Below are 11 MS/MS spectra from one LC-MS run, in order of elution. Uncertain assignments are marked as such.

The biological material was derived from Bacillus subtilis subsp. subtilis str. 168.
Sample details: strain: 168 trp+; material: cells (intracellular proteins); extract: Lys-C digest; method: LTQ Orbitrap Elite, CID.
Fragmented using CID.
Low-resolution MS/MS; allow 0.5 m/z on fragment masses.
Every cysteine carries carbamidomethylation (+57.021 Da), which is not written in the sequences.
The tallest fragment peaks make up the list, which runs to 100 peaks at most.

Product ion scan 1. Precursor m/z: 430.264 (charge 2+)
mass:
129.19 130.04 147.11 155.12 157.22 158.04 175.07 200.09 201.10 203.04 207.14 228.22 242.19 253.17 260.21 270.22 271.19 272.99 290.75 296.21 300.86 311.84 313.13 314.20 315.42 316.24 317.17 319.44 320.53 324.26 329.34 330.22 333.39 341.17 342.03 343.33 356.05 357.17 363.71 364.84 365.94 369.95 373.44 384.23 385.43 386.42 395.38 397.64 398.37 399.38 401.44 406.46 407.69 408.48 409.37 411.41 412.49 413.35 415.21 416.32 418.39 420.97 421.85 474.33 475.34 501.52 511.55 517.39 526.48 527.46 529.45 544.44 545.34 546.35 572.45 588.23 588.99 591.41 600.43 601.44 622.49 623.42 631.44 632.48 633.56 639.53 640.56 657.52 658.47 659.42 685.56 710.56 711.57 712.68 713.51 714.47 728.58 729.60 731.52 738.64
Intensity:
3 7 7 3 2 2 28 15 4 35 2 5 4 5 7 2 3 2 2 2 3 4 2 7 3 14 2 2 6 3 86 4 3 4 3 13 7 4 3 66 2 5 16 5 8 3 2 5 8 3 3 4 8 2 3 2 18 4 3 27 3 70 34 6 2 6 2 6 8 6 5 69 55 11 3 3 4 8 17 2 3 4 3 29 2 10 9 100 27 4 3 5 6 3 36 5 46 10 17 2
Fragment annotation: y5 657.52 | y5++ 329.34 | parent-H2O++ 420.97 | y4 544.44 | y6++ 364.84 | y6 728.58 | b6 713.51 | b2 203.04 | a2 175.07 | y5 isotope 658.47 | y3 416.32 | b5 600.43 | b3 316.24 | y5-H2O 639.53 | y6 isotope 729.60 | y3-H2O 398.37 | y2 260.21 | y1 147.11 | y6-NH3 711.57 | b6 isotope 714.47 | y6-NH3 isotope 712.68 | y1-H2O 129.19 | b5 isotope 601.44
Leading candidate: MALQRLK (0.90)
Chemical formula: C37H70N12O9S
Monoisotopic mass: 858.5109 Da
Protein match: Chaperone protein DnaK (dnaK, P17820)

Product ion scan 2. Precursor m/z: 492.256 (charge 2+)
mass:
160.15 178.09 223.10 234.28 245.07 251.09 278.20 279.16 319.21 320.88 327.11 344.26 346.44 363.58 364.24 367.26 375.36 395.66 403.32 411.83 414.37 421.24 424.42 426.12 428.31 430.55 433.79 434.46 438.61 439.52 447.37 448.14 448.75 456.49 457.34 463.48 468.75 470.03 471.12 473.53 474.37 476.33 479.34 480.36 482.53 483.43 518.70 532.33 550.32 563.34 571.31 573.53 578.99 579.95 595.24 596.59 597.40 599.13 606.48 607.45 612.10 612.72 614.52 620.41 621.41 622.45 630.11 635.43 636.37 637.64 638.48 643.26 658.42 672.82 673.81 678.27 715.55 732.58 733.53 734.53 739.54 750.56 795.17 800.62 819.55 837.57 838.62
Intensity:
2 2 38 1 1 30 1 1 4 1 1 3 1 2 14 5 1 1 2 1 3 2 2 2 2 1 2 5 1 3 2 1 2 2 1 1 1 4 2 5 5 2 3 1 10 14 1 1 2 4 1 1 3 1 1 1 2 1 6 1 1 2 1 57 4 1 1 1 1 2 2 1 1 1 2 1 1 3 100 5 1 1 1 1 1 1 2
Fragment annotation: no assignments
Leading candidate: not identified

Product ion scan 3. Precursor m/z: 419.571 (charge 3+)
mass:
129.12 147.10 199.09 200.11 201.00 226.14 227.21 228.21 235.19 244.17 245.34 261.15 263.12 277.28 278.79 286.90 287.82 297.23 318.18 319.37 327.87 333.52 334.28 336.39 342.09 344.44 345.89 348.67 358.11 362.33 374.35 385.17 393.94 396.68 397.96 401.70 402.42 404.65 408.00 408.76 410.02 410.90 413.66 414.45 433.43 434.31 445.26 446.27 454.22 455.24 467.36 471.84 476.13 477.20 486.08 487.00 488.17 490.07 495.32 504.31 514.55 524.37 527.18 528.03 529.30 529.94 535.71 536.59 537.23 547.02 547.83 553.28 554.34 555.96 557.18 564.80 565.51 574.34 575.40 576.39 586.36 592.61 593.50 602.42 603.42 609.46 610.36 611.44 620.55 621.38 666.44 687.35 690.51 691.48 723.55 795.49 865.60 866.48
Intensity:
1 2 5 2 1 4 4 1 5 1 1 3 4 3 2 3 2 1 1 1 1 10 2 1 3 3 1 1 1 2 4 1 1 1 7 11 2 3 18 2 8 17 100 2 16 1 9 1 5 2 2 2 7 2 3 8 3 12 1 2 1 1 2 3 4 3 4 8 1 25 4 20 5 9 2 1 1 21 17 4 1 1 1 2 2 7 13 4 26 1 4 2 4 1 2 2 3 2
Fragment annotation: parent-H2O+++ 413.66 | b9-H2O++ 547.02 | y4 553.28 | y7++ 433.43 | y8++ 490.07 | y5++ 333.52 | b9++ 555.96 | y4 isotope 554.34 | y5 666.44 | y7 865.60 | y1 147.10 | y7 isotope 866.48
Leading candidate: DYIKAIRSYK (0.45)

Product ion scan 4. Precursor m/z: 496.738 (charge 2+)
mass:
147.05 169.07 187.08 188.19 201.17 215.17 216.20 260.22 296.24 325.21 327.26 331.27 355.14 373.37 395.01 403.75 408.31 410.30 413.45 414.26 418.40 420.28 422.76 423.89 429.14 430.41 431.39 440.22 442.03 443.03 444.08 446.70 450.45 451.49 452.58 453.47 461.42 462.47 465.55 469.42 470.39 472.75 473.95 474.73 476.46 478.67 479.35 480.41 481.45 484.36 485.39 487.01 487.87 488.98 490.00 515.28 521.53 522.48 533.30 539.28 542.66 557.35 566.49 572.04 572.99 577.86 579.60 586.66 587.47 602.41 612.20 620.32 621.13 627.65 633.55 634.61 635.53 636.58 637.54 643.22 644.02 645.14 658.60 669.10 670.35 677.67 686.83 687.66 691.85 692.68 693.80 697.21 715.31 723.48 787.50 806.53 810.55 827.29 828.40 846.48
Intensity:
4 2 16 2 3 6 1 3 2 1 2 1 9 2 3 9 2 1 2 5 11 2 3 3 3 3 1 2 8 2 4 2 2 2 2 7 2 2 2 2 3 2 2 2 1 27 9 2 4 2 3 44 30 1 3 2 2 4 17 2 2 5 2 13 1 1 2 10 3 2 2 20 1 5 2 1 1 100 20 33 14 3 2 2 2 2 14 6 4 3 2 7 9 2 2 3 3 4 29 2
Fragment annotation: b8-H2O 828.40 | y6 620.32 | y5 533.30 | b2 187.08 | y4 418.40 | y7++ 403.75 | b7-H2O 715.31 | b3-H2O 355.14 | b5-H2O 557.35 | y1 147.05 | y2 260.22 | y7 806.53 | y6-H2O 602.41 | y6 isotope 621.13
Leading candidate: EGWSDSAIK (0.98)
Chemical formula: C43H65N11O16
Monoisotopic mass: 991.4611 Da
Protein match: Aminopyrimidine aminohydrolase (tenA, P25052)

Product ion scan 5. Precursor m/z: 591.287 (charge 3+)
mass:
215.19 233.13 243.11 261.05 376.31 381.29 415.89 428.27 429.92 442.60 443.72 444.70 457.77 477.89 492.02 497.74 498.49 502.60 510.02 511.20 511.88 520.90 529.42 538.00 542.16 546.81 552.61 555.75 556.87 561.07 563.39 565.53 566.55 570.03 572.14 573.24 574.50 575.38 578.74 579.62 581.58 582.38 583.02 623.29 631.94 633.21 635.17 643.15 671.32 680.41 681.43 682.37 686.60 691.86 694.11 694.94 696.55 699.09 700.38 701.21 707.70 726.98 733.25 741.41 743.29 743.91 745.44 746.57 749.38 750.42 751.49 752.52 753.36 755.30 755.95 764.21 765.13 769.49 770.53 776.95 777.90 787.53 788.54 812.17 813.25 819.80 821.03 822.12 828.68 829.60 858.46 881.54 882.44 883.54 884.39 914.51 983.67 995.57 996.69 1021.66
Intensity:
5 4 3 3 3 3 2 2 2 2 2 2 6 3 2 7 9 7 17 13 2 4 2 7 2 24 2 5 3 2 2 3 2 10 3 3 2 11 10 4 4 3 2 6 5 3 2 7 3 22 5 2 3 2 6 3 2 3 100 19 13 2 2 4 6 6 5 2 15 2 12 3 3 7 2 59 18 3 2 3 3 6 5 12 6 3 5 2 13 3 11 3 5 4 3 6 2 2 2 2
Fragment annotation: no assignments
Leading candidate: unassigned

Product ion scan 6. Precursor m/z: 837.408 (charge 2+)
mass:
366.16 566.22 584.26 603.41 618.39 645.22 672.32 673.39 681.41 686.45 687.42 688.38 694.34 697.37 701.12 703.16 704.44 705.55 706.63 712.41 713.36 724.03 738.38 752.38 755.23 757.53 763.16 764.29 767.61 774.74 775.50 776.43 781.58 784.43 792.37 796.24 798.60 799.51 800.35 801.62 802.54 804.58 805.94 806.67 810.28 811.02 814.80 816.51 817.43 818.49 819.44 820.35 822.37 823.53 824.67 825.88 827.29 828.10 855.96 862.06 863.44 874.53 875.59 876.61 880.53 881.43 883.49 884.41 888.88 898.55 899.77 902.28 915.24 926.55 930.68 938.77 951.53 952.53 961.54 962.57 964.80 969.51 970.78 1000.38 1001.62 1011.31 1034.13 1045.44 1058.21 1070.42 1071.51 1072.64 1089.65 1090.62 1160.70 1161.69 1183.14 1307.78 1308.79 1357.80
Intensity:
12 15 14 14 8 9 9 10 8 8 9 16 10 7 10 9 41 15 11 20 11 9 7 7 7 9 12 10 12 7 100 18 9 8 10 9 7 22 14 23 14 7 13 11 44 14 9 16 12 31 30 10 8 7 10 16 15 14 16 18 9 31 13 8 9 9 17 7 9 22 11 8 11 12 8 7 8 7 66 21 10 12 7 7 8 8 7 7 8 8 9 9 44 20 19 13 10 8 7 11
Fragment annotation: no assignments
Leading candidate: unidentified

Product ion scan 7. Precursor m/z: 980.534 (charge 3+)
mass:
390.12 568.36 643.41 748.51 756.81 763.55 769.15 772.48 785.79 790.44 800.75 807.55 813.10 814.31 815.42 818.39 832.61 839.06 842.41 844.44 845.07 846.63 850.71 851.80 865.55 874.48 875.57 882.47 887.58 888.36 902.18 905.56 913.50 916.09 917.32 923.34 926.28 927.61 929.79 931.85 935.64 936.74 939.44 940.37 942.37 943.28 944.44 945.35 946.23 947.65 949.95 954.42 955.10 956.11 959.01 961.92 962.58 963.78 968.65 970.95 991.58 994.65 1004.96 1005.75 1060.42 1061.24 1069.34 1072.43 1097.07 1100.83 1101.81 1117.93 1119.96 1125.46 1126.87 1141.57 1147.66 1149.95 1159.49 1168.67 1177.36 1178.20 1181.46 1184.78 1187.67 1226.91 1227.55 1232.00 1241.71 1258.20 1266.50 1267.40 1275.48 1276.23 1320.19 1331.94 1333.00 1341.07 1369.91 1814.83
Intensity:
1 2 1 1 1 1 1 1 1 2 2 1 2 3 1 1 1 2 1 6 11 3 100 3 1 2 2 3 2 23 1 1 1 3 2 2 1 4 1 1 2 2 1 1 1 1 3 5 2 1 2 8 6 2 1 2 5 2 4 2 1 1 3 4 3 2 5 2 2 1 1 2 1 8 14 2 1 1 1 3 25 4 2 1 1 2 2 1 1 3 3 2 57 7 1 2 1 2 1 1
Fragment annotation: no assignments
Leading candidate: no confident match

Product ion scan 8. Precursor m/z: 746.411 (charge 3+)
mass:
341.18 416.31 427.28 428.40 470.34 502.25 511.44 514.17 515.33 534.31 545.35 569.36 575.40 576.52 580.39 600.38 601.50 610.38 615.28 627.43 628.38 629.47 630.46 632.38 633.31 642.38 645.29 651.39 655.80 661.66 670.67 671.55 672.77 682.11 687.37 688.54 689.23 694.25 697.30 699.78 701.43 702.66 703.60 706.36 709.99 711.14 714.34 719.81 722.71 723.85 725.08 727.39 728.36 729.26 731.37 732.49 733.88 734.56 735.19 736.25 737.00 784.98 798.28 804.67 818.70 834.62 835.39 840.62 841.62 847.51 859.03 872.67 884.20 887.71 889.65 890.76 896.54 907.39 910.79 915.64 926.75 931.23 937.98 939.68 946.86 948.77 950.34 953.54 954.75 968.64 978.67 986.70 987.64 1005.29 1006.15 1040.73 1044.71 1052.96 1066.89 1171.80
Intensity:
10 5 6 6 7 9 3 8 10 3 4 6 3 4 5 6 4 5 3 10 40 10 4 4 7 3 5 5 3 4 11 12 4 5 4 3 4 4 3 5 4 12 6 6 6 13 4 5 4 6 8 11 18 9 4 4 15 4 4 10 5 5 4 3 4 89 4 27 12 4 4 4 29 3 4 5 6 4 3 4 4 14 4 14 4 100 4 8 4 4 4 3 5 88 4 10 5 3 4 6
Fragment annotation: no assignments
Leading candidate: unidentified

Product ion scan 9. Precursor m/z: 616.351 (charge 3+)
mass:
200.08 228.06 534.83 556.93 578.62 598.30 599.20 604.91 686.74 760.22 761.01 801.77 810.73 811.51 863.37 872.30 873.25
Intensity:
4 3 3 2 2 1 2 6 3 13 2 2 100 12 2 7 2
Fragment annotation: y13++ 810.73 | y12++ 760.22 | a2 200.08 | b2 228.06 | y11++ 686.74 | y14+++ 578.62
Leading candidate: NITFQPFVEEIIRLK (0.60)

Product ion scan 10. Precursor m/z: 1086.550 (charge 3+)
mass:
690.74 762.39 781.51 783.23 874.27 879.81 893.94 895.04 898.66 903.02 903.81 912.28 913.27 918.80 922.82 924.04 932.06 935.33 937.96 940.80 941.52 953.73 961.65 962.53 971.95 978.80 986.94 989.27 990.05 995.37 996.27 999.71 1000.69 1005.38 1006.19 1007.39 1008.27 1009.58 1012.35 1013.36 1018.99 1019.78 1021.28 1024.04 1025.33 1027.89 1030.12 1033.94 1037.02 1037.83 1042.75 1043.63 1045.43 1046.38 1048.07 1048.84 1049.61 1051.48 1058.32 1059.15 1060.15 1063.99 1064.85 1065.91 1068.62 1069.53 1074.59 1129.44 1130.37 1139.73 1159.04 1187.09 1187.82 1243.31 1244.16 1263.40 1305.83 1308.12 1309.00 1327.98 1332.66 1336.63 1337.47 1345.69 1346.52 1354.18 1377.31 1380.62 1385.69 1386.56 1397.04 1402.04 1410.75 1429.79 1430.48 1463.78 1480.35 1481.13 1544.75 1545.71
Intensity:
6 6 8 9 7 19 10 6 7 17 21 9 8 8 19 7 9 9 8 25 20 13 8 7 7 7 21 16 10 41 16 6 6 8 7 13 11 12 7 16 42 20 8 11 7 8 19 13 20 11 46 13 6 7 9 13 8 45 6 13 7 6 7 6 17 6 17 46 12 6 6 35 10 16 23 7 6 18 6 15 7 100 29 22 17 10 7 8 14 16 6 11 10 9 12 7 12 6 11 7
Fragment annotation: y26++ 1336.63 | y22++ 1129.44 | y20++ 1051.48 | y9 995.37 | y23++ 1187.09 | y17++ 922.82 | y24++ 1243.31 | y9 isotope 996.27 | y27++ 1385.69 | y13 1380.62 | y7 781.51 | y18++ 971.95
Leading candidate: AVETSVGELDGVSAVHVNLEAGKVDVSFDADK (0.90)
Chemical formula: C140H225N37O52
Monoisotopic mass: 3256.6099 Da
Protein match: Copper chaperone CopZ (copZ, O32221)

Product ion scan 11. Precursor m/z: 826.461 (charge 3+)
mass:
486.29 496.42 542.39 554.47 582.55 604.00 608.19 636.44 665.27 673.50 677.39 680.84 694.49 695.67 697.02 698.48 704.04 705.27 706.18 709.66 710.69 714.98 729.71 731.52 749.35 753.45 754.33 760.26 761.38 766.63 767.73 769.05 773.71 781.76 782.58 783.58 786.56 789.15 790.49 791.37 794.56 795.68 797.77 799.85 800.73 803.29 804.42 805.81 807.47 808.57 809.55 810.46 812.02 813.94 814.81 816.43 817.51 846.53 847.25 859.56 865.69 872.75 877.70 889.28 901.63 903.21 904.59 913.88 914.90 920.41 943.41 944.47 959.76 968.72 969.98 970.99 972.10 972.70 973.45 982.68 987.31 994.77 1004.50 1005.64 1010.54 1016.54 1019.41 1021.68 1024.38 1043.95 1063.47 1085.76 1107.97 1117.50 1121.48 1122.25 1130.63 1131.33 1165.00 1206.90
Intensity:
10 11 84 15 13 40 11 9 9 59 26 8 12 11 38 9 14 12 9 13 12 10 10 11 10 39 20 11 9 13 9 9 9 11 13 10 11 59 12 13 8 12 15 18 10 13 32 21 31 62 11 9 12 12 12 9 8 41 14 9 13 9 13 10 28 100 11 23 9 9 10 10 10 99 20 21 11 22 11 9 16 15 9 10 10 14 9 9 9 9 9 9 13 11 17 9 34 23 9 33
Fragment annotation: no assignments
Leading candidate: none found